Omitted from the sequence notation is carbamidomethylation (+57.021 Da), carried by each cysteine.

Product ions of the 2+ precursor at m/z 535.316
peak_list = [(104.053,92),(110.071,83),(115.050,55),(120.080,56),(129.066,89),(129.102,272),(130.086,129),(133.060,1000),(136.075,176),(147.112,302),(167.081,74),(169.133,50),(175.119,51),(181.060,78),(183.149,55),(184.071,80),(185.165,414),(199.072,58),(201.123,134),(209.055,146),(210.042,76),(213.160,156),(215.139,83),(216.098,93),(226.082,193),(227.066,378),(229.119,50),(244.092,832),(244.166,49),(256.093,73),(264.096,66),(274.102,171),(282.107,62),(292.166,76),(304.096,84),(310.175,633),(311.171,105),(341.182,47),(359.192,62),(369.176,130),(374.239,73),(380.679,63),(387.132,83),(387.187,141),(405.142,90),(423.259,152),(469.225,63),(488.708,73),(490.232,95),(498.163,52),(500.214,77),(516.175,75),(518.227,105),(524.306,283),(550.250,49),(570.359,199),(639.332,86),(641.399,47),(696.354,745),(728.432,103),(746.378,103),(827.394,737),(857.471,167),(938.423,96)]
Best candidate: IVESAPVNLK 99%
Modified residues: none; Formula: C48H84N12O15; Theoretical neutral mass: 1068.6179 Da; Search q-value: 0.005; From protein: 39S ribosomal protein L12, mitochondrial (DPMN_026359, A0A9D4LTA4); Neutral mass: 1068.617 Da; Order not shown by the fragments: I1-V2, P6-V7, N8-L9
Ion assignments: [(129.102, "y1-18"), (130.086, "y1-17"), (147.112, "y1"), (185.165, "a2"), (213.160, "b2"), (374.239, "y3"), (570.359, "y5"), (641.399, "y6"), (728.432, "y7"), (857.471, "y8")]

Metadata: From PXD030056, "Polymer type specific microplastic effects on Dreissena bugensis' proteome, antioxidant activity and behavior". This one is from Dreissena rostriformis bugensis. Sample details: material: digestive gland. Digestion enzyme: trypsin. Instrument | Q Exactive HF-X.